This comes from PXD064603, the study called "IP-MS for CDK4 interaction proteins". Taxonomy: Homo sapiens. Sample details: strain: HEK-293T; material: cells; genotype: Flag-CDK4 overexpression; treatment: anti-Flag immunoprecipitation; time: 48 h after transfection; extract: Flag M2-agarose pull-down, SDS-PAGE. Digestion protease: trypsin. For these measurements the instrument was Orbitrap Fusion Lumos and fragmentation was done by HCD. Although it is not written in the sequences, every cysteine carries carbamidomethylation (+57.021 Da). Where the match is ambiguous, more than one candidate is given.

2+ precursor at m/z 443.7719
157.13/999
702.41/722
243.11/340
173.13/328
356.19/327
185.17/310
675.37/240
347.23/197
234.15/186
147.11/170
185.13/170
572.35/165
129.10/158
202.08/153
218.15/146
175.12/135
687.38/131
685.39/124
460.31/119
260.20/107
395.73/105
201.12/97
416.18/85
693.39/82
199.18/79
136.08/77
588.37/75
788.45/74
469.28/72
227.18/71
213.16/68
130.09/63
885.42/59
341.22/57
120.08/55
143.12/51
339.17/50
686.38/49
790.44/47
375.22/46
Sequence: ALLDSVIR (weak)
Neutral mass: 885.529 Da
Explained peaks:
  157.13 a2+
  175.12 y1+
  185.13 b2+
  685.39 y6-NH3+
  702.41 y6+